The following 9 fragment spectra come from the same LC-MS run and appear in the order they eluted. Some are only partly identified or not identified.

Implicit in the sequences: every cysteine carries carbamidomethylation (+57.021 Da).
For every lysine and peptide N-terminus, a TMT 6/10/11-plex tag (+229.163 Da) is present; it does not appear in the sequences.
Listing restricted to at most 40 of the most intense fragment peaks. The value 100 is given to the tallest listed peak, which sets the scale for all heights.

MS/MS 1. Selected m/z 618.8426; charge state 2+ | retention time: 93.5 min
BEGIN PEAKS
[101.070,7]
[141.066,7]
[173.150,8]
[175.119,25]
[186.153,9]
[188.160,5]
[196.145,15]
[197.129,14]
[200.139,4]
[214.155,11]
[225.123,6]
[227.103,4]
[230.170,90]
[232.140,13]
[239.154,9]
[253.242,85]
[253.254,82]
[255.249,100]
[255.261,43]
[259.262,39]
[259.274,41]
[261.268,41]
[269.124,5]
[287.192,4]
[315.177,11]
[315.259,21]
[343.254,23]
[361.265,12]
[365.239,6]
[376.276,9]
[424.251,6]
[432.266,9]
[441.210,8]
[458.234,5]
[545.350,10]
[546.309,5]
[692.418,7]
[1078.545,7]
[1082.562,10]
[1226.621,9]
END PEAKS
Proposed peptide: TTIFSPEGR
Reliability: 0.90
Runners-up: none in contention
Modified residues: only the fixed ones; Error: -0.5 ppm; Backbone bonds with an ion: 6 of 8
Fragment matches: 175.12 y1; 230.17 cleaved tag; 232.14 y2; 432.27 b2; 441.21 y4-NH3; 458.23 y4; 545.35 b3; 692.42 b4

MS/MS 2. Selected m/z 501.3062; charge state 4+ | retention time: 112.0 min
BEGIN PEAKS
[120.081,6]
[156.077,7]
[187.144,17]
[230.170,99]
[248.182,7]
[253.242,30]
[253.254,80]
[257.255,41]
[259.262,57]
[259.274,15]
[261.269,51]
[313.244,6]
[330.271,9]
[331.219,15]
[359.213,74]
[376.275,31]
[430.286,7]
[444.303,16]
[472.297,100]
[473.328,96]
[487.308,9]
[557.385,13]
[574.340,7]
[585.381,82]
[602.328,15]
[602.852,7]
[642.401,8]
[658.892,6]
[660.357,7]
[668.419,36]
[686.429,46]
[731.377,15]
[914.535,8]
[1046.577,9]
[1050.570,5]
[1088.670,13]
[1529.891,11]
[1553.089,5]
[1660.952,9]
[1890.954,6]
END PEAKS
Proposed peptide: ELLTLDEKEPK
Reliability: 0.99
Runners-up: none in contention
Modified residues: only the fixed ones; Error: -0.5 ppm; Backbone bonds with an ion: 7 of 10
Fragment matches: 230.17 cleaved tag; 331.22 a1; 359.21 b1; 376.28 y1; 444.30 a2; 472.30 b2; 473.33 y2; 487.31 internal EK; 557.39 a3; 585.38 b3; 658.89 y7 2+; 668.42 b4-H2O; 686.43 b4; 731.38 internal DEKE; 914.54 b6; 1088.67 y5; 1529.89 b9

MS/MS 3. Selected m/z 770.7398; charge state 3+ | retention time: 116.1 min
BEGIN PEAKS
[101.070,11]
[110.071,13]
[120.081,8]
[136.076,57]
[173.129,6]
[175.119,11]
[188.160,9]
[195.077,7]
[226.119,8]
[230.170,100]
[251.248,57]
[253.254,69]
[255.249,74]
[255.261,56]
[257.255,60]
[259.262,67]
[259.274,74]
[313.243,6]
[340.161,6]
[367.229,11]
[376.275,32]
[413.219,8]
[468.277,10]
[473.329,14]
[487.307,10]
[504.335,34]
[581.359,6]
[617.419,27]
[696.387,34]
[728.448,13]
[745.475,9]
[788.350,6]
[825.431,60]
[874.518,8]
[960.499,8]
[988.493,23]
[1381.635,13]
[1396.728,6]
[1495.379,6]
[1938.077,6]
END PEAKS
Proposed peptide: HTIDEYM[+15.9949]TSLEQLQK
Reliability: 0.99
Runners-up: none in contention
Modified residues: oxidation on M7; Error: -0.1 ppm; Backbone bonds with an ion: 11 of 14
Fragment matches: 101.07 imm(Q); 110.07 imm(H); 136.08 imm(Y); 230.17 cleaved tag; 367.23 b1; 376.28 y1; 413.22 b5 2+; 468.28 b2; 487.31 y2-NH3; 504.34 y2; 581.36 b3; 617.42 y3; 696.39 b4; 728.45 y4-NH3; 745.48 y4; 825.43 b5; 874.52 y5; 960.50 a6; 988.49 b6

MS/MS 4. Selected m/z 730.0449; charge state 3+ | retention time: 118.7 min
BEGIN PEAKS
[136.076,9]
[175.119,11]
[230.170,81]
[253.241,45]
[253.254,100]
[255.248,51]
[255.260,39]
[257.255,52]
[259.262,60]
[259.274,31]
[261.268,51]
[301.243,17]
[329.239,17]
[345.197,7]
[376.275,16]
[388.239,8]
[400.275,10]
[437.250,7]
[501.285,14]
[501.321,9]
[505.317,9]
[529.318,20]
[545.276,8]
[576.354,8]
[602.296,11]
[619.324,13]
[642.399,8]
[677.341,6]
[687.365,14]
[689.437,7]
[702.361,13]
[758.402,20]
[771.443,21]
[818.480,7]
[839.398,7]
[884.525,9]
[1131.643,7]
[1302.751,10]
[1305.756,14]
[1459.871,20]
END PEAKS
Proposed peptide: EAAWAITNATSGGSPEQIR
Reliability: 0.60
Runners-up: another sequence or form - 0.40
Fragment matches: 175.12 y1; 230.17 cleaved tag; 501.29 b3; 687.37 b4; 758.40 b5

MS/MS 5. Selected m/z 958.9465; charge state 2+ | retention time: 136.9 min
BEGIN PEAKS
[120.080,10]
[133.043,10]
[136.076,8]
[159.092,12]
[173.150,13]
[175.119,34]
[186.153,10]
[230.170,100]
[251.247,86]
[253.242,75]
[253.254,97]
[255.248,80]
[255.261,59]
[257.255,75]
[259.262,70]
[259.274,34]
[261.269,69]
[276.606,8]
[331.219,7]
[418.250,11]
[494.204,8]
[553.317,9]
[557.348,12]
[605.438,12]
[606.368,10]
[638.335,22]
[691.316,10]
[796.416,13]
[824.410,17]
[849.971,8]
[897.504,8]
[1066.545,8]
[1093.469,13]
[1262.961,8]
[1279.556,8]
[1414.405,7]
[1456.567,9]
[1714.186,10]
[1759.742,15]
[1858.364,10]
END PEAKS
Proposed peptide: TSYGWIECIGCADR
Reliability: 0.90
Runners-up: none in contention
Modified residues: only the fixed ones; Error: +1.3 ppm; Backbone bonds with an ion: 7 of 13
Fragment matches: 133.04 imm(C(cam)); 136.08 imm(Y); 159.09 imm(W); 175.12 y1; 230.17 cleaved tag; 331.22 b1; 418.25 b2; 553.32 a3; 638.34 b4; 691.32 y6; 796.42 a5; 824.41 b5; 1066.55 b7; 1093.47 y9; 1279.56 y10

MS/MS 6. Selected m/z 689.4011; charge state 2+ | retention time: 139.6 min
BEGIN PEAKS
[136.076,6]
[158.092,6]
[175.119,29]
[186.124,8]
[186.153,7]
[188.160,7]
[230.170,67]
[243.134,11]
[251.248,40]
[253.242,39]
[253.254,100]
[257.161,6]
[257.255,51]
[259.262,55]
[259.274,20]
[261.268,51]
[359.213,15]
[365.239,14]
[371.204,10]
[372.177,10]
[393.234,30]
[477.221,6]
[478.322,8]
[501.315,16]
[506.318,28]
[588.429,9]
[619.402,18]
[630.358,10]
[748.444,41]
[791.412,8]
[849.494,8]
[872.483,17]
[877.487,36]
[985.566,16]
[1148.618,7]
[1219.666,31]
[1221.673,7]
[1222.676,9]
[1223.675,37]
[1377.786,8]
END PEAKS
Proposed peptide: YILEELNVR
Reliability: 0.99
Runners-up: none in contention
Modified residues: only the fixed ones; Error: +0.7 ppm; Backbone bonds with an ion: 6 of 8
Fragment matches: 136.08 imm(Y); 158.09 y1-NH3; 175.12 y1; 230.17 cleaved tag; 257.16 y2-NH3; 365.24 a1; 371.20 y3-NH3; 372.18 internal LEE; 393.23 b1; 478.32 a2; 501.32 y4; 506.32 b2; 619.40 b3; 630.36 y5; 748.44 b4; 849.49 a5; 872.48 y7; 877.49 b5; 985.57 y8; 1377.79 p

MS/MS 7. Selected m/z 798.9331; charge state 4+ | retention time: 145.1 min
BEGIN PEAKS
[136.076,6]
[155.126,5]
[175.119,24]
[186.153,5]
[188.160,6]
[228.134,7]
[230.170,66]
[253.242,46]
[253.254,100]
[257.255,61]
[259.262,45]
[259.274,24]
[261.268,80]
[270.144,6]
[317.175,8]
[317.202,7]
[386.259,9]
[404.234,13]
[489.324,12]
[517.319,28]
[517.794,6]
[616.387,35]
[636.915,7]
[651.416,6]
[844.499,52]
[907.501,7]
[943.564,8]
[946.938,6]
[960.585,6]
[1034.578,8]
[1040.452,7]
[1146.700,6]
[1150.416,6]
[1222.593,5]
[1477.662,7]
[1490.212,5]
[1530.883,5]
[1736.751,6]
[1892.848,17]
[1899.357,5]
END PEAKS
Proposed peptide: SSIVLDVKPWDDETDMKELER
Reliability: 0.99
Runners-up: none in contention
Modified residues: only the fixed ones; Error: +1.3 ppm; Backbone bonds with an ion: 10 of 20
Fragment matches: 175.12 y1; 230.17 cleaved tag; 317.20 b1; 404.23 b2; 489.32 a3; 517.32 b3; 517.79 y6 2+; 616.39 b4; 844.50 b6; 907.50 b12 2+; 943.56 b7; 946.94 y13 2+; 1034.58 y6

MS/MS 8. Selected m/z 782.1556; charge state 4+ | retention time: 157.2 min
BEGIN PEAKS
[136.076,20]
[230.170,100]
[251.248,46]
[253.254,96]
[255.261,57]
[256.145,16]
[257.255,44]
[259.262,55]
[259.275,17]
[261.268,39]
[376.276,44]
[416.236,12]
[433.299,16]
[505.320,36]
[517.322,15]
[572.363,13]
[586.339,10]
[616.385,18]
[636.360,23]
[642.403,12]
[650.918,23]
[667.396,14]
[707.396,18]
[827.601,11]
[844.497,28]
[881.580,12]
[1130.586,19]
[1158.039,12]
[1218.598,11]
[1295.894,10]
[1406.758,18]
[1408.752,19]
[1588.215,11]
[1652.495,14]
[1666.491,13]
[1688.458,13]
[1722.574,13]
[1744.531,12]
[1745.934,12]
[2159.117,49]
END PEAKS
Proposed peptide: SSIVLDVKPWDDETDMEAMEK
Reliability: 0.90
Runners-up: none in contention
Modified residues: only the fixed ones; Error: +0.5 ppm; Backbone bonds with an ion: 9 of 20
Fragment matches: 230.17 cleaved tag; 376.28 y1; 505.32 y2; 517.32 b3; 572.36 internal DVK; 616.39 b4; 636.36 y3; 642.40 b8-NH3 2+; 650.92 b8 2+; 707.40 y4; 844.50 b6; 2159.12 b15

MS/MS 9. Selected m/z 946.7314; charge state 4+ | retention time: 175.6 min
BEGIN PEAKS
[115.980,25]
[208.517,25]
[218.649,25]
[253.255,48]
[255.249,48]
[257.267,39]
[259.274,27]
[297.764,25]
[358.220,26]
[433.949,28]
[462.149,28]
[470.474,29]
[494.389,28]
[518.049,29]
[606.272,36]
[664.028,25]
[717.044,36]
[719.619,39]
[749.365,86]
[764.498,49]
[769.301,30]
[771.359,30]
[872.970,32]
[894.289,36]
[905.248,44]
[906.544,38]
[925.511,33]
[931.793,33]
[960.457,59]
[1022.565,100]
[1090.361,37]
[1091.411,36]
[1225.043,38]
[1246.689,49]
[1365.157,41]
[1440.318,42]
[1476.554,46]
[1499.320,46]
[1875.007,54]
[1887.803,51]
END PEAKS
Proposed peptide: EFQDPNVCAFM[+15.9949]VEPIQGEAGVVVPSEGYLK
Reliability: 0.60
Runners-up: another sequence or form - 0.40
Fragment matches: 749.37 b4; 872.97 y15-NH3 2+; 925.51 y6; 960.46 b6; 1022.57 y7; 1875.01 y16

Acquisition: Biological source: Mytilus galloprovincialis. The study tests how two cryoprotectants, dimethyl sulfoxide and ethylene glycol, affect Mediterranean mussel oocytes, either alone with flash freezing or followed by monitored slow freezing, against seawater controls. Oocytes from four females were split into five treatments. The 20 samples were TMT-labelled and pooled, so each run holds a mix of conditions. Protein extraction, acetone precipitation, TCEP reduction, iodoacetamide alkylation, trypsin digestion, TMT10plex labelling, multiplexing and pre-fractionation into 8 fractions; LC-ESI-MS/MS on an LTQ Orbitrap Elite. Experimental condition: material: oocytes; multiplexed conditions: seawater control, DMSO 1.5 M, ethylene glycol 1.5 M, each cryoprotectant with flash freezing or monitored slow freezing; fraction: 4. The digesting enzyme was trypsin. Note that the instrument was LTQ Orbitrap Elite.